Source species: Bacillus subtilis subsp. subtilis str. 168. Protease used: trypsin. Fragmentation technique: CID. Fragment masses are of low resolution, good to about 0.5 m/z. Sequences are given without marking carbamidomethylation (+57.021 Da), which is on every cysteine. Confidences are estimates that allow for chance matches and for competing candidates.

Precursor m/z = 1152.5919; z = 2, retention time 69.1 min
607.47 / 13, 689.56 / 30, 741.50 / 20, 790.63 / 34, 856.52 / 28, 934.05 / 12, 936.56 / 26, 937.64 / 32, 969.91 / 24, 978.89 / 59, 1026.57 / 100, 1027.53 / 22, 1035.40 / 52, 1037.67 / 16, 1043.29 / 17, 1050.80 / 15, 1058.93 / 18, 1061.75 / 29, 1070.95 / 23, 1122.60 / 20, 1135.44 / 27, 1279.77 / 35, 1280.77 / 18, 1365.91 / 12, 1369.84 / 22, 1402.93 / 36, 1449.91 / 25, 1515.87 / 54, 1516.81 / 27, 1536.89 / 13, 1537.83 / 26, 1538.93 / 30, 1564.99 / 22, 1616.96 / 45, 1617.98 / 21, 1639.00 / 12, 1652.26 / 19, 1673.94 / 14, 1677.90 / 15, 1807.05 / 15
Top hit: DVLQVVIGDGEEIGN[Deamidated]VFTSSPK
Conf.: less likely
Next best: DVLQVVIGDGEEIGNVFTSSPK isolated at M+1 [less likely]
Precursor neutral mass: 2303.169 Da
Ion assignments (first sequence): 937.64 [y9]; 1537.83 [y15]; 1639.00 [b16]; 1538.93 [y15 13C]